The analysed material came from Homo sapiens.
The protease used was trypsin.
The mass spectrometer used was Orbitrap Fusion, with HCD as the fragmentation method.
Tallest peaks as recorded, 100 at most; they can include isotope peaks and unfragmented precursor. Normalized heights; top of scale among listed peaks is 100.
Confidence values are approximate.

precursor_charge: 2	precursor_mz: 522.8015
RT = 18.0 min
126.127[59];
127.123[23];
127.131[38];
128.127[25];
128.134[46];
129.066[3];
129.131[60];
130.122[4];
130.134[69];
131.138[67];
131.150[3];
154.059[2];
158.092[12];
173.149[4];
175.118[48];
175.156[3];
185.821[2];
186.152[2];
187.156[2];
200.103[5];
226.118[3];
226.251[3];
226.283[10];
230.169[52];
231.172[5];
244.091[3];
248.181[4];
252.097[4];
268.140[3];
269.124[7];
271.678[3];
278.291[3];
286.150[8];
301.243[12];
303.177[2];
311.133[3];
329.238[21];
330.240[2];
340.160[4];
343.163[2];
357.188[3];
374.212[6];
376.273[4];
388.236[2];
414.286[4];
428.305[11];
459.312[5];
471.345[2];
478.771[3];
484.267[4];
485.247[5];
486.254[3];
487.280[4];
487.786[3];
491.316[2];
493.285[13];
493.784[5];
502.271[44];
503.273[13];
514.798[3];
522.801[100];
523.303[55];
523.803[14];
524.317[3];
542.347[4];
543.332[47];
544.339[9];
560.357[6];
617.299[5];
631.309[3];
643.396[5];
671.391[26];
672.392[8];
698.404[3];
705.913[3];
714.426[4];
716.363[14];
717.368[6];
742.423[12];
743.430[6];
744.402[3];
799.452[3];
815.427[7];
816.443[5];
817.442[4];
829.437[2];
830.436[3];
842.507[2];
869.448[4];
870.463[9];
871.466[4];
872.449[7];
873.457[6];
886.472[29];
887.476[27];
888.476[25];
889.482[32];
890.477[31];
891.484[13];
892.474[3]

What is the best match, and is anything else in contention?
[TMT6plex]-VVDQAQR (secure, 99%)

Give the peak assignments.
126.127 → reporter ion
127.123 → reporter ion
127.131 → reporter ion
128.127 → reporter ion
128.134 → reporter ion
129.131 → reporter ion
130.134 → reporter ion
131.138 → reporter ion
131.150 → reporter ion
158.092 → y1-17
175.118 → y1
200.103 → internal QA
230.169 → cleaved tag
231.172 → cleaved tag iso1
244.091 → internal DQ
286.150 → y2-17
301.243 → a1
303.177 → y2
329.238 → b1
330.240 → b1 iso1
357.188 → y3-17
374.212 → y3
428.305 → b2
485.247 → y4-17
486.254 → y4-17 iso1
502.271 → y4
503.273 → y4 iso1
522.801 → precursor^2
523.303 → precursor^2 iso1
523.803 → precursor^2 iso2
543.332 → b3
544.339 → b3 iso1
617.299 → y5
643.396 → a4
671.391 → b4
672.392 → b4 iso1
716.363 → y6
717.368 → y6 iso1
742.423 → b5
743.430 → b5 iso1

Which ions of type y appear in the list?
y1, y2, y3, y4, y5 and y6.